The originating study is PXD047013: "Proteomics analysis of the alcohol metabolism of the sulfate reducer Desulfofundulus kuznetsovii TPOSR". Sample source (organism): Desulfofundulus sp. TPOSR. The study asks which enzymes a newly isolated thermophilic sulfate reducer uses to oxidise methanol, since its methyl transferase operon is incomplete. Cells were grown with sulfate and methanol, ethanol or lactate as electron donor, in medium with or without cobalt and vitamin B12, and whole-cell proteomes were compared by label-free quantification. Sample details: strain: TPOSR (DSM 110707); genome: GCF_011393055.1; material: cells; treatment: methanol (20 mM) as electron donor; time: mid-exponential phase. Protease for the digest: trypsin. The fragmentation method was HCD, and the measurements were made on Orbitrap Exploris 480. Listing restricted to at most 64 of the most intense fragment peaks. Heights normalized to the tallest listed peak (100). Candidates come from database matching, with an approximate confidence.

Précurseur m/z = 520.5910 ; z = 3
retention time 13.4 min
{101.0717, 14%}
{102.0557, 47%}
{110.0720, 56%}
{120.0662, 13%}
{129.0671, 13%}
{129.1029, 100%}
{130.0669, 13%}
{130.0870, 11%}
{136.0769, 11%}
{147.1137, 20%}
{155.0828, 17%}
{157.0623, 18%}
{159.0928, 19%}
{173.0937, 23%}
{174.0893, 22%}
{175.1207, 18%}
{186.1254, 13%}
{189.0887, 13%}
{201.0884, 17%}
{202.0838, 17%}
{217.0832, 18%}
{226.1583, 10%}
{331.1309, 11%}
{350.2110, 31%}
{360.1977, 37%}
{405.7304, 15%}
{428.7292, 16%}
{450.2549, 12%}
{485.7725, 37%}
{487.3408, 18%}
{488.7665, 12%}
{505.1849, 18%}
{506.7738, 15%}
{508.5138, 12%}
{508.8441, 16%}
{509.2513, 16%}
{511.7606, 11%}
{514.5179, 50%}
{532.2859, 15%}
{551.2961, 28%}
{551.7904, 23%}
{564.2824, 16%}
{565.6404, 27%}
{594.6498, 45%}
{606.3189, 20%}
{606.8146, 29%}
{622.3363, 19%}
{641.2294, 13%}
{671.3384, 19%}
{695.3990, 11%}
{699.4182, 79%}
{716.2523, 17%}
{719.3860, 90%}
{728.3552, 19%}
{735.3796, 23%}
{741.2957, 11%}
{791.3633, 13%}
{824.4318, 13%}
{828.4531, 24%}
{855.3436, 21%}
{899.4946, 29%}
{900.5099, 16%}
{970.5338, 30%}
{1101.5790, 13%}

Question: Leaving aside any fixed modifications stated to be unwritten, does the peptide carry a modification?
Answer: No, nothing to report.

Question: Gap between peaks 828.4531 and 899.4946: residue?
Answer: With a residue mass of 71.0371, alanine (A) matches the gap of 71.0415.

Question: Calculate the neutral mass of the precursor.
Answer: Computed: 1558.751 Da. Method: (m/z − 1.00728) × 3.

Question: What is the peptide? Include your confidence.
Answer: NSEQMAAEPDKIAR (99%)

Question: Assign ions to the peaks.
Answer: 699.4182 (y6); 102.0557 (immonium E); 485.7725 (y9^2); 350.2110 (y6^2); 970.5338 (y9); 899.4946 (y8); 606.8146 (y11-17^2); 551.2961 (y10^2); 828.4531 (y7); 174.0893 (a2); 606.3189 (y11-18^2); 671.3384 (y12-17^2); 487.3408 (y4); 175.1207 (y1); 202.0838 (b2); 405.7304 (y7-18^2); 101.0717 (immonium Q); 1101.5790 (y10); 450.2549 (y8^2); 331.1309 (b3)

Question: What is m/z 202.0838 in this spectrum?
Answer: Identity of m/z 202.0838: b2 - the first 2 residues (NS), charge 1+.

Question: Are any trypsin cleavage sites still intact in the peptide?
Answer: 1, on the C-terminal side of K11.

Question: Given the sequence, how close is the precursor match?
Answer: Theoretical m/z 520.5876; mass error +6.5 ppm.